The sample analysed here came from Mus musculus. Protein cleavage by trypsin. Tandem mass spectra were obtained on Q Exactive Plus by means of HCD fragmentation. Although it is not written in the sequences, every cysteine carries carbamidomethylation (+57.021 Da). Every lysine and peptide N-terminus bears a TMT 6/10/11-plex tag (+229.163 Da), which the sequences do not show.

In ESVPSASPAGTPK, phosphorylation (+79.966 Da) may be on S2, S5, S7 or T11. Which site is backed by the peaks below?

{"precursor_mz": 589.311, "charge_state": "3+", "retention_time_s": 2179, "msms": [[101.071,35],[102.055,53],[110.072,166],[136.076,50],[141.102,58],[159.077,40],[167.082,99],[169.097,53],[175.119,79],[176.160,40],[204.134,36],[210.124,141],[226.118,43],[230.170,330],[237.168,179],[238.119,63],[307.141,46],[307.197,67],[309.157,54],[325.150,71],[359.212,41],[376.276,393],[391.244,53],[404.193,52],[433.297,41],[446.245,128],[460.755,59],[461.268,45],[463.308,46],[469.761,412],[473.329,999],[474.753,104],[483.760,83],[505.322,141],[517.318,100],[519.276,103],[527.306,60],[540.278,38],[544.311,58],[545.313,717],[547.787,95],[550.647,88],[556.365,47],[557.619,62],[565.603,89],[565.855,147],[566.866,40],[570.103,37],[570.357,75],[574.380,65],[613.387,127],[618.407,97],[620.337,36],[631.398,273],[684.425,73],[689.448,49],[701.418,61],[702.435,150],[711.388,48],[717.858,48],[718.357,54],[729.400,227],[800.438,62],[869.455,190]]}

The observation of b5 at 729.400 and b6 at 800.438 is consistent with S7 and inconsistent with S5. On the basis of y3 at 574.380, y4 at 631.398 and y5 at 702.435, the site that fits is S7, not T11. The evidence from b2 at 446.245, b3 at 545.313 and b5 at 729.400 fits S7 and not S2. S7 carries the modification: ESVPSAS(ph)PAGTPK.

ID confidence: confident, 99%
What each peak is: 102.055 (imm(E)), 141.102 (PA-CO internal), 159.077 (SA internal), 169.097 (PA internal), 226.118 (PAG internal), 230.170 (intact tag), 237.168 (y2 2+), 307.197 (y4-H2O 2+), 359.212 (b1), 376.276 (y1), 391.244 (y6-H2O 2+), 446.245 (b2), 473.329 (y2), 517.318 (a3), 527.306 (b3-H2O), 545.313 (b3), 556.365 (y3-H2O), 574.380 (y3), 613.387 (y4-H2O), 631.398 (y4), 684.425 (y5-H2O), 702.435 (y5), 711.388 (b5-H2O), 729.400 (b5), 800.438 (b6), 869.455 (b7-H3PO4)